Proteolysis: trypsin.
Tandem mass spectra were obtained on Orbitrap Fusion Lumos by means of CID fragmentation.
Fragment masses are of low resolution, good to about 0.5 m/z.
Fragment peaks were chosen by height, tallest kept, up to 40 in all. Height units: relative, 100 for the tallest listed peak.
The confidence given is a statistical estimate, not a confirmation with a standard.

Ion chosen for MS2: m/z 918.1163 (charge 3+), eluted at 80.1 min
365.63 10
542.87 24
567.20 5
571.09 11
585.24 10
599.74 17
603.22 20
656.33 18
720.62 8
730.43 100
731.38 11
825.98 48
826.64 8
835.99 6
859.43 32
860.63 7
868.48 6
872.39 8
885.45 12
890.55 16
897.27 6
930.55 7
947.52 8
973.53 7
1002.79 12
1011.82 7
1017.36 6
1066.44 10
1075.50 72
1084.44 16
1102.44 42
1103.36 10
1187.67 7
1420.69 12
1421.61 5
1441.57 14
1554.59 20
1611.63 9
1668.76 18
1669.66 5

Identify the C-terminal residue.
It is lysine (K).

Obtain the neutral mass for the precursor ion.
First m/z − 1.00728, then × 3: 2751.327 Da.

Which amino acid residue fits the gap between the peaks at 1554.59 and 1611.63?
The distance between the peaks is 57.04, which fits the residue mass of glycine (G), 57.02.

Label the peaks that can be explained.
| m/z | ion |
|---|---|
| 730.43 | y4 |
| 365.63 | y4(2+) |
| 859.43 | y5 +E |
| 930.55 | y6 +A |
| 542.87 | y8(2+) +PG |
| 599.74 | y10(2+) +GG |
| 656.33 | y11(2+) +L |
| 825.98 | y14(2+) +PLE |
| 890.55 | y15(2+) +E |
| 1075.50 | y19(2+) |
| 603.22 | b6 |
| 872.39 | b9 +PGD |
| 973.53 | b10 +T |
| 1102.44 | b11 +E |
| 1441.57 | b14 +PLE |
| 1554.59 | b15 +L |
| 1611.63 | b16 +G |
| 1668.76 | b17 +G |
| 947.52 | b20(2+) +PGA |
| 1011.82 | b21(2+) +E |
| 585.24 | b6-H2O |
| 1002.79 | b21-H2O(2+) |
| 1066.44 | y8-H2O or y19-H2O(2+) |
| 1084.44 | b11-H2O or y8 |
| 731.38 | y4 M+1 |
| 1103.36 | b11 M+1 |
| 1669.66 | b17 M+1 |

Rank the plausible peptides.
VETGSEPGDTEPLELGGPGAEPEQK[+229.1629] [firm, 99%]

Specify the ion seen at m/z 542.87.
m/z 542.87: y8(2+), the last 8 residues (PGAEPEQK), charge 2+.

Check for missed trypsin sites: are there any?
None were missed.